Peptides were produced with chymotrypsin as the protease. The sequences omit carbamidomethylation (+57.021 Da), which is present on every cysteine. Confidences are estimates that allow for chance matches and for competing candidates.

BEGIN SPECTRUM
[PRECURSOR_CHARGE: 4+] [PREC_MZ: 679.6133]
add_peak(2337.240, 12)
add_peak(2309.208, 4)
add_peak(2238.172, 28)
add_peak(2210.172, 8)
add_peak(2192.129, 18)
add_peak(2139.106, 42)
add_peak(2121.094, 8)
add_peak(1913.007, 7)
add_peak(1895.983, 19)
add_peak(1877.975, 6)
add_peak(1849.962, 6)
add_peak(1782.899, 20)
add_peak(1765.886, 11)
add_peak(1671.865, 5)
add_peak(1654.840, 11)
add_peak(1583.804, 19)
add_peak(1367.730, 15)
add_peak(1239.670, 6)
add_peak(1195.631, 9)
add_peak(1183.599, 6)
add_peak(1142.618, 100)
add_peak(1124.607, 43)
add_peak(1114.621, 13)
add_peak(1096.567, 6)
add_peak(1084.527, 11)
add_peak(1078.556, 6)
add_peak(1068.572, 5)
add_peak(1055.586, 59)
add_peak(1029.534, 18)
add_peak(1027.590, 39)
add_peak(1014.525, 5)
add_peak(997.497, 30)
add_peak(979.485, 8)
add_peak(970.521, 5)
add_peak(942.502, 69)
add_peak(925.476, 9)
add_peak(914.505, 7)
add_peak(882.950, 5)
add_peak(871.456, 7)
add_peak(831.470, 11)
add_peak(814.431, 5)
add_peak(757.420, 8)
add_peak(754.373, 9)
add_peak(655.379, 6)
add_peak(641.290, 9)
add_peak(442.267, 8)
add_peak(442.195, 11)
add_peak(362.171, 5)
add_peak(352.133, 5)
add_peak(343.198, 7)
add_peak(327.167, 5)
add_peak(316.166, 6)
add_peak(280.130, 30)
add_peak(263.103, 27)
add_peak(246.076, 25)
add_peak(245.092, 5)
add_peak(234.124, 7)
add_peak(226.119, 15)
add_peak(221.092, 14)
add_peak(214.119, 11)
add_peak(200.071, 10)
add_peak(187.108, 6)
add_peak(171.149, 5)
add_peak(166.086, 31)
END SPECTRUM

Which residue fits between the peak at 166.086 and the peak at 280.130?
Measured gap 114.044 versus residue mass 114.043: a match to asparagine (N).

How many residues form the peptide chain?
24 residues in total.

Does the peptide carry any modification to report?
No modification to report.

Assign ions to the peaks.
y1: 166.086
y2: 280.130
b6: 757.420
b8: 942.502
b9: 1055.586
b10: 1142.618
b11: 1239.670
b12: 1367.730
b14: 1583.804
b15: 1654.840
b16: 1782.899
b17: 1895.983
b19: 2139.106
b20: 2238.172
b21: 2337.240
y2-NH3: 263.103
y3-NH3: 362.171
y10-H2O: 1114.621
b8-NH3: 925.476
b10-H2O: 1124.607
b16-NH3: 1765.886
b16-H2O++: 882.950
b17-H2O: 1877.975
b19-H2O: 2121.094
a8: 914.505
a9: 1027.590
a20: 2210.172
internal VN: 214.119
internal PQ: 226.119
internal PQT: 327.167
internal KDV: 343.198
internal PQTD: 442.195
internal KDVV: 442.267
internal PQTDAQ: 641.290

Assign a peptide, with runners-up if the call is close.
KTIREEGQISPQTDAQLKDVVVNF
Confidence in the match: 99%
Alternative assignments: none in contention

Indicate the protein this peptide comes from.
ATP synthase subunit alpha, mitochondrial (atp-1, Q9XXK1), residues 509 to 532.

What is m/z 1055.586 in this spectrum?
The identity of the m/z 1055.586 peak is b9: the first 9 residues (KTIREEGQI), charge 1+.